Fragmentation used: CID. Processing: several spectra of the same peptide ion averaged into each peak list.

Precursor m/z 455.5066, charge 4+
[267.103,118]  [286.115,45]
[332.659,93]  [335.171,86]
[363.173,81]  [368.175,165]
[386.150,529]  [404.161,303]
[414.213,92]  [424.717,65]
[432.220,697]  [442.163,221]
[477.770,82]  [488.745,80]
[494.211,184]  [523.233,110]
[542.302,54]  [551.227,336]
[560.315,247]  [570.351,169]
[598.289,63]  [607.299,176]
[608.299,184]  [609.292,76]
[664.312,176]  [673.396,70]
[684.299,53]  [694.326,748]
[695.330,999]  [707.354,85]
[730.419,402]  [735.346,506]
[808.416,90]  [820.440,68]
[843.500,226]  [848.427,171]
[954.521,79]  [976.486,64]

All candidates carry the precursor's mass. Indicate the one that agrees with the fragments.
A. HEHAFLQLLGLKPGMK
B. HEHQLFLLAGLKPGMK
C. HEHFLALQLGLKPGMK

Option C, HEHFLALQLGLKPGMK. Count of matched b and y ions: 12 for A, 7 for B and 17 for C.

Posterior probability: 0.99
Fragment annotation: 335.171 y3 | 432.220 y4 | 560.315 y5 | 673.396 y6 | 730.419 y7 | 843.500 y8 | 267.103 b2 | 404.161 b3 | 551.227 b4 | 664.312 b5 | 332.659 b5^2 | 735.346 b6 | 368.175 b6^2 | 848.427 b7 | 424.717 b7^2 | 976.486 b8 | 488.745 b8^2 | 414.213 y4-H2O | 954.521 y9-NH3 | 477.770 y9-NH3^2 | 386.150 b3-H2O | 523.233 a4 | 707.354 a6 | 820.440 a7 | 286.115 internal PGM